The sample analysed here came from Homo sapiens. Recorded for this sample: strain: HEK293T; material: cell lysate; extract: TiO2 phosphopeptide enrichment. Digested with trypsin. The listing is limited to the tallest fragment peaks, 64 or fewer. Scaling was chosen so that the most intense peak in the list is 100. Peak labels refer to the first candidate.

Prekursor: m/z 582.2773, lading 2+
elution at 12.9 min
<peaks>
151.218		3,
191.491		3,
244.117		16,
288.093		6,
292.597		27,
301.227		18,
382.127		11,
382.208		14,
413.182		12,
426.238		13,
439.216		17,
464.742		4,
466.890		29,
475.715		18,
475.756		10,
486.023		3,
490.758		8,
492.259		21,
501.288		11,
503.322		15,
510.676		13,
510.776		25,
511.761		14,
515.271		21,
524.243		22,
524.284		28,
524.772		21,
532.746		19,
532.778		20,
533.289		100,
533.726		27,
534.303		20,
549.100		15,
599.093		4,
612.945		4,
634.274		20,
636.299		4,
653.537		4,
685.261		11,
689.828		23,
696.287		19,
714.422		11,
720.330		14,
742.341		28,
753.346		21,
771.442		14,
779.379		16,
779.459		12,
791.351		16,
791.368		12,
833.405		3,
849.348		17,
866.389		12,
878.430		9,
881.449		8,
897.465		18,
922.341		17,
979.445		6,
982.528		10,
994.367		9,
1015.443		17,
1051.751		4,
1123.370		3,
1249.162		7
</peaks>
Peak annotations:
* 503.322 = y4
* 714.422 = y6 +PN
* 771.442 = y7 +G
* 982.528 = y9 +PN
* 791.368 = b8-H3PO4
* 533.289 = parent-H3PO4++
Likeliest peptide: T(+79.97)PNGPNIDKK
Est. probability: 0.99
Mods: phosphorylation on T1
Precursor error: +1.5 ppm
Share of listed intensity explained: 17%
Backbone bonds with an ion: 4 of 9
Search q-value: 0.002
Protein: Heat shock protein 105 kDa (HSPH1, Q92598)
Organism: Homo sapiens
Measured neutral mass: 1162.540 Da
Residues the ladder does not order: P2-N3, P5-N6, I7-K10